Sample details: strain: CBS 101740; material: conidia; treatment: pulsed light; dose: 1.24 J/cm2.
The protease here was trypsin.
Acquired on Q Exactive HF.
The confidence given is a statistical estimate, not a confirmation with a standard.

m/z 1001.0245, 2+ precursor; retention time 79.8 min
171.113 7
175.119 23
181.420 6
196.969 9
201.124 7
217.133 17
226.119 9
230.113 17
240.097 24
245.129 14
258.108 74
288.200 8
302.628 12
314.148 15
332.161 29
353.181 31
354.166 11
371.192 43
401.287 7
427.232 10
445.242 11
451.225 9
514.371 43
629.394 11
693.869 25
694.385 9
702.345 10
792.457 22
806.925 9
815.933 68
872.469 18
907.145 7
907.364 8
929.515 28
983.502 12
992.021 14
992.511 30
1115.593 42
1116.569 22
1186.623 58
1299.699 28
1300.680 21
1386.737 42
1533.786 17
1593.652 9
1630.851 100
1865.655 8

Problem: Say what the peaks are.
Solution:
| m/z | ion |
|---|---|
| 175.119 | y_1+ +R |
| 288.200 | y_2+ +I |
| 401.287 | y_3+ +L |
| 514.371 | y_4+ +L |
| 629.394 | y_5+ +D |
| 792.457 | y_6+ +Y |
| 929.515 | y_7+ +H |
| 1115.593 | y_9+ +DA |
| 1186.623 | y_10+ +A |
| 1299.699 | y_11+ +L |
| 1386.737 | y_12+ +S |
| 693.869 | y_12++ |
| 1533.786 | y_13+ +F |
| 1630.851 | y_14+ +P |
| 815.933 | y_14++ |
| 872.469 | y_15++ +L |
| 258.108 | b_2+ +QE |
| 371.192 | b_3+ +L |
| 702.345 | b_6+ +PFS |
| 806.925 | y_14-H2O++ |
| 240.097 | b_2-H2O+ |
| 353.181 | b_3-H2O+ |
| 354.166 | b_3-NH3+ |
| 451.225 | b_4-NH3+ |
| 983.502 | b_9-H2O+ |
| 230.113 | a_2+ |
| 992.021 | prec-H2O++ |
| 992.511 | prec-NH3++ |
| 201.124 | internal SL |
| 217.133 | internal PF-CO |
| 245.129 | internal PF |
| 314.148 | internal PFS-H2O |
| 332.161 | internal PFS |
| 445.242 | internal LPFS |

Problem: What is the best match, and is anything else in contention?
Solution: QELPFSLADAHYDLLIR - near certain

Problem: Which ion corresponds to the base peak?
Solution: The peak at m/z 1630.851 belongs to y_14+, i.e. the last 14 residues (PFSLADAHYDLLIR), charge 1+.

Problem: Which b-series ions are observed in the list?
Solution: b2, b3 and b6.

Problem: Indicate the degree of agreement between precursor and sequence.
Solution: Calc. m/z 1001.0256, error -1.1 ppm.